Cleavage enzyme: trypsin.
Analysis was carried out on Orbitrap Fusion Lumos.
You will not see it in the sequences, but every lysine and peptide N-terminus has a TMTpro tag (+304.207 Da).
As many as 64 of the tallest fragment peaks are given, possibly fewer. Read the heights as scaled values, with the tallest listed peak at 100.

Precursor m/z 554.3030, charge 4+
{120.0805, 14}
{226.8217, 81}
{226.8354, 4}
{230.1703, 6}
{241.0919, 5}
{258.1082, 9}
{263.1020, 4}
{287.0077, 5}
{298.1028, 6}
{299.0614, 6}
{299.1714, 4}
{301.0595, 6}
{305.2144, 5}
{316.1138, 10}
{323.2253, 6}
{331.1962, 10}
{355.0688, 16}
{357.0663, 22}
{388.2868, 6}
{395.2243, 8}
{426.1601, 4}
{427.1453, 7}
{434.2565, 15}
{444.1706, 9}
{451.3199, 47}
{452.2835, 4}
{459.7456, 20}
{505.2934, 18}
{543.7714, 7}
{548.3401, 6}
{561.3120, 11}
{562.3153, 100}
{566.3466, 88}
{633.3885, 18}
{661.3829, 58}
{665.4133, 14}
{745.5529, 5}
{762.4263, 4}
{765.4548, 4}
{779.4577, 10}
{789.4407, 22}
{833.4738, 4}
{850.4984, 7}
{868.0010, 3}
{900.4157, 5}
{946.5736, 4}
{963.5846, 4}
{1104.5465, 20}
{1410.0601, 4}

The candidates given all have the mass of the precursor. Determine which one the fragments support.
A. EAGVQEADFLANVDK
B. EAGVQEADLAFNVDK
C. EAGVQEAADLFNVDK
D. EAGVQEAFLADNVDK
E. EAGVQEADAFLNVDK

EAGVQEADFLANVDK (A). Totals of matched b and y ions: 12 for A, 10 for B, 9 for C, 9 for D and 10 for E.

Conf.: firm
What each peak is: 120.0805 (Imm-F); 258.1082 (int. QE); 263.1020 (int. DF); 298.1028 (int. EAD-18); 299.1714 (int. LAN); 305.2144 (whole tag); 316.1138 (int. EAD); 434.2565 (b1); 444.1706 (int. QEAD); 451.3199 (y1); 505.2934 (b2); 548.3401 (y2-18); 562.3153 (b3); 566.3466 (y2); 633.3885 (a4); 661.3829 (b4); 665.4133 (y3); 762.4263 (y4-17); 779.4577 (y4); 789.4407 (b5); 833.4738 (y5-17); 850.4984 (y5); 963.5846 (y6); 1104.5465 (b8)